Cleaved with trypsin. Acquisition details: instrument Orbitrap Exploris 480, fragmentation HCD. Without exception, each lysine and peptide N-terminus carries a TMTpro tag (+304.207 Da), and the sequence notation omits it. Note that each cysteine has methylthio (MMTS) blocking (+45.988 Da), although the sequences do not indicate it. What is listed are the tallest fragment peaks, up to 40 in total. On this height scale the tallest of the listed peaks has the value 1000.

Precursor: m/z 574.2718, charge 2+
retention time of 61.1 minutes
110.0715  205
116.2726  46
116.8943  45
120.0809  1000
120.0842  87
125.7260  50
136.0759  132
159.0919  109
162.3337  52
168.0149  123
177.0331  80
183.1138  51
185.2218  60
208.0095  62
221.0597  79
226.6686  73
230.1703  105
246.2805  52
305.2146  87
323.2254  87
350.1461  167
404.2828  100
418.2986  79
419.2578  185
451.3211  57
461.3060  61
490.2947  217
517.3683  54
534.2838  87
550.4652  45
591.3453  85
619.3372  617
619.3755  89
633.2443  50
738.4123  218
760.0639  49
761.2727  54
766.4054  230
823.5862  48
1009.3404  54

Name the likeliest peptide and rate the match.
NAEFLTC
Probability correct: 0.95

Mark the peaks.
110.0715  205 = ?
116.2726  46 = ?
116.8943  45 = ?
120.0809  1000 = imm(F)
120.0842  87 = ?
125.7260  50 = ?
136.0759  132 = ?
159.0919  109 = ?
162.3337  52 = ?
168.0149  123 = y(1)
177.0331  80 = ?
183.1138  51 = ?
185.2218  60 = ?
208.0095  62 = ?
221.0597  79 = ?
226.6686  73 = ?
230.1703  105 = ?
246.2805  52 = ?
305.2146  87 = whole tag
323.2254  87 = ?
350.1461  167 = ?
404.2828  100 = ?
418.2986  79 = ?
419.2578  185 = b(1)
451.3211  57 = ?
461.3060  61 = ?
490.2947  217 = b(2)
517.3683  54 = ?
534.2838  87 = ?
550.4652  45 = ?
591.3453  85 = a(3)
619.3372  617 = b(3)
619.3755  89 = ?
633.2443  50 = ?
738.4123  218 = a(4)
760.0639  49 = ?
761.2727  54 = ?
766.4054  230 = b(4)
823.5862  48 = ?
1009.3404  54 = ?

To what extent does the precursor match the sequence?
With a calculated m/z of 574.2760, the error comes to -7.3 ppm.

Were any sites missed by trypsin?
Zero missed sites.

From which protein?
Double-stranded RNA-specific adenosine deaminase (ADAR, P55265), residues 386 to 392.